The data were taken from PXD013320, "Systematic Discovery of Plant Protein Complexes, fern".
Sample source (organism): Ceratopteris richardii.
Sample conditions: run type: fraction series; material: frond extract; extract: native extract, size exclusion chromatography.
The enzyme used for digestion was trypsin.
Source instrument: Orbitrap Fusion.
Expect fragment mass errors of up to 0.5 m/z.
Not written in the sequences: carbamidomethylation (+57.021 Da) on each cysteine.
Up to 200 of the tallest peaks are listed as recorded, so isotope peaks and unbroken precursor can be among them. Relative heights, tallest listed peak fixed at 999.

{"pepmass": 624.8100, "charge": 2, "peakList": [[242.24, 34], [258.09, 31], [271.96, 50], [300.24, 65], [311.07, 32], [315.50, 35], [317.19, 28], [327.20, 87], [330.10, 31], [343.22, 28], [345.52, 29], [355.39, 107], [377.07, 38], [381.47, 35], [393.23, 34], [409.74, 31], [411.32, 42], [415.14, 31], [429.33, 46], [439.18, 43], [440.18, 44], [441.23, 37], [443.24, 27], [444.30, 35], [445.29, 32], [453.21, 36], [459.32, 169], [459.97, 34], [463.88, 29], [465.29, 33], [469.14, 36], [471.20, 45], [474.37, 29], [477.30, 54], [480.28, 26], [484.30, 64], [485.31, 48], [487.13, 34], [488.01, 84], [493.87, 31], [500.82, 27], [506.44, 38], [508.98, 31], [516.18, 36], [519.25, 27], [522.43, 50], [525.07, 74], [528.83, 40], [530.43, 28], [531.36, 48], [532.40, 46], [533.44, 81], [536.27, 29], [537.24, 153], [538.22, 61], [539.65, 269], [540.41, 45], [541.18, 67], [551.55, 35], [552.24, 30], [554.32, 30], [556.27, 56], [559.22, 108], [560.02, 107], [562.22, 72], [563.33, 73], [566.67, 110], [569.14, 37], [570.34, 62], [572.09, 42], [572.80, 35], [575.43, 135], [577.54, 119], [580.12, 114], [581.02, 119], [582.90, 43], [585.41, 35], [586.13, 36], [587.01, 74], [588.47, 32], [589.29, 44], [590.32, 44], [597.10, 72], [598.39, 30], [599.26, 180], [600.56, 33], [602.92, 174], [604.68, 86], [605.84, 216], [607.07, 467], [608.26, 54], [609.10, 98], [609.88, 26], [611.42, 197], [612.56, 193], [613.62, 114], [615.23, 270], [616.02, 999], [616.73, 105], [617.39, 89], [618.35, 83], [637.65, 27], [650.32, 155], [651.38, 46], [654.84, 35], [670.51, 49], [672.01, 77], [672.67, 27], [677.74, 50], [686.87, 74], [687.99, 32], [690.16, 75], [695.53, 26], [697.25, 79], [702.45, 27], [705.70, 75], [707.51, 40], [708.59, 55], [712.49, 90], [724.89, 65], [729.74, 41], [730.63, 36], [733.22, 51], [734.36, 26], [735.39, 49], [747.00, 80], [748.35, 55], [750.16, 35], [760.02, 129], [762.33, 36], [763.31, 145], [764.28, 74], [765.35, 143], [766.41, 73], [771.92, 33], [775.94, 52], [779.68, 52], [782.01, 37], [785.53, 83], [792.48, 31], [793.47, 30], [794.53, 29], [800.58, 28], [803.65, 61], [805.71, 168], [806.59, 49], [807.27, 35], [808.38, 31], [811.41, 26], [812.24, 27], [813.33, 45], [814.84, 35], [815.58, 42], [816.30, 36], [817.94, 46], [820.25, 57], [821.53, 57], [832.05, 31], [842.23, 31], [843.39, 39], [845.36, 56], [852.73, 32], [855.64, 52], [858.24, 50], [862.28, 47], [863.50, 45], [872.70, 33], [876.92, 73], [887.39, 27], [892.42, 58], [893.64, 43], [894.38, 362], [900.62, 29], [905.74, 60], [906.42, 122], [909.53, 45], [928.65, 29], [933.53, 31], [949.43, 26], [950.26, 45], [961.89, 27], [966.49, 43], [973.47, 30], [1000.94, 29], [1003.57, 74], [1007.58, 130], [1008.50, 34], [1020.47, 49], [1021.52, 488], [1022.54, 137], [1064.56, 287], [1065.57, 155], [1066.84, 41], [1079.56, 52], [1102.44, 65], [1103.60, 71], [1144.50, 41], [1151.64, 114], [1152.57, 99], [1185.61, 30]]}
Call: PSGLEDIGFGEK (99%)
Mods: none
Molecular formula: C55H85N13O20
Monoisotopic mass: 1247.6034 Da
Precursor error: +1.7 ppm
Intensity explained: 22%
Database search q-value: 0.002
Source protein: DUF1995 domain-containing protein (KP509_21G047400, A0A8T2SA16)
Location: 171-182
Species: Ceratopteris richardii
Observed mass: 1247.605 Da
Peak identities: a4 (327.20), y4 (480.28), b5 (484.30), y5 (537.24), y5 iso1 (538.22), b6 (599.26), prec-H2O 2+ (616.02), y6 (650.32), y6 iso1 (651.38), y7 (765.35), y7 iso1 (766.41), y8 (894.38), b10 (973.47), y9 (1007.58), y9 iso1 (1008.50), y10 (1064.56), y10 iso1 (1065.57), b11 (1102.44), y11 (1151.64), y11 iso1 (1152.57)